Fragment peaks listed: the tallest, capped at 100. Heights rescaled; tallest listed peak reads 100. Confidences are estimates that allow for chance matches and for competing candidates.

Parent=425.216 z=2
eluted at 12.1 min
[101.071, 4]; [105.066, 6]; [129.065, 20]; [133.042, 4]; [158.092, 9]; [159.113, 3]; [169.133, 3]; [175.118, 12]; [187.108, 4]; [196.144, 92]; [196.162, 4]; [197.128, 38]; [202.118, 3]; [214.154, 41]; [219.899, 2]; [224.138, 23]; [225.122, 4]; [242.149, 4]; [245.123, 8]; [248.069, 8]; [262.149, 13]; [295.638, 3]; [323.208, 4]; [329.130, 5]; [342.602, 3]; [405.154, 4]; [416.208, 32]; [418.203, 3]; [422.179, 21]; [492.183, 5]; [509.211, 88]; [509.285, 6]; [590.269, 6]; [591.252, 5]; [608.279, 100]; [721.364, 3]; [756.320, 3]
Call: QIVSC(cam)SR, confident
Modifications: carbamidomethylation on C5
Chemical formula: C33H60N12O12S
Theoretical neutral mass: 848.4174 Da
Matched intensity: 68%
Backbone bonds with an ion: 6 of 6
Protein: Small ribosomal subunit protein RACK1 (DASC09_035280, A0AAV5QN41)
Position in protein: 121-127
Order taken from the database: none
Peak assignments:
101.071 a1
133.042 imm. C(cam)
158.092 y1-NH3
159.113 internal VS-CO
175.118 y1
187.108 internal VS
214.154 a2
224.138 b2-H2O
225.122 b2-NH3
242.149 b2
245.123 y2-NH3
248.069 internal SC(cam)
262.149 y2
295.638 y5-H2O²⁺
323.208 b3-H2O
405.154 y3-NH3
416.208 prec-H2O²⁺
422.179 y3
492.183 y4-NH3
509.211 y4
590.269 y5-H2O
591.252 y5-NH3
608.279 y5
721.364 y6

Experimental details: Species sampled: Saccharomycopsis capsularis. Conditions of this sample: strain: CBS7262; material: cells; time: vegetative growth, 3 days; medium: YPD agar. The protein sample was treated with trypsin for digestion. Instrument and fragmentation method: Q Exactive, HCD.